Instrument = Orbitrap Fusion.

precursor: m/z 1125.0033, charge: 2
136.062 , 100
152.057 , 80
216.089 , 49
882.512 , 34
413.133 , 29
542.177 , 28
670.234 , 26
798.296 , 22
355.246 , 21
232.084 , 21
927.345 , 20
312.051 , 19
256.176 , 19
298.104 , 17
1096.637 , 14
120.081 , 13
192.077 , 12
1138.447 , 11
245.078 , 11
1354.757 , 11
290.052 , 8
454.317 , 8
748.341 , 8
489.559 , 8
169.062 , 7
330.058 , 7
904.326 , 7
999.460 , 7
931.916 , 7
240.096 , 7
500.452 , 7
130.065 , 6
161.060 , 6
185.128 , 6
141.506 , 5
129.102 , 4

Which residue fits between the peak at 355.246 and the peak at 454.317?
Taking the difference yields 99.071, in agreement with valine (V), residue mass 99.068.

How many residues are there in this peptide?
Length: 19 residues.

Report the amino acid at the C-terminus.
It is lysine (K).

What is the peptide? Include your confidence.
[Acetyl]-S[Phospho]GEDEQQEQTIAEDLVVTK[Label:13C(6)15N(2)]
Est. probability: 0.99
Also possible: none found

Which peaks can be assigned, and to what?
882.512 = y8, 413.133 = b4-H3PO4, 542.177 = b5-H3PO4, 670.234 = b6-H3PO4, 798.296 = b7-H3PO4, 355.246 = y3, 927.345 = b8-H3PO4, 256.176 = y2, 298.104 = b3-H3PO4, 1096.637 = y10, 454.317 = y4, 169.062 = b2-H3PO4

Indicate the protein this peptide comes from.
Proliferation-associated protein 2G4 (PA2G4, Q9UQ80), residues 2 to 20.

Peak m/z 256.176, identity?
mz=256.176; ion=y2; description=the last 2 residues (TK), charge 1+

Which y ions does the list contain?
y2, y3, y4, y8 and y10.

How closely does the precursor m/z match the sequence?
m/z (calc) = 1125.0010; error = +2.0 ppm.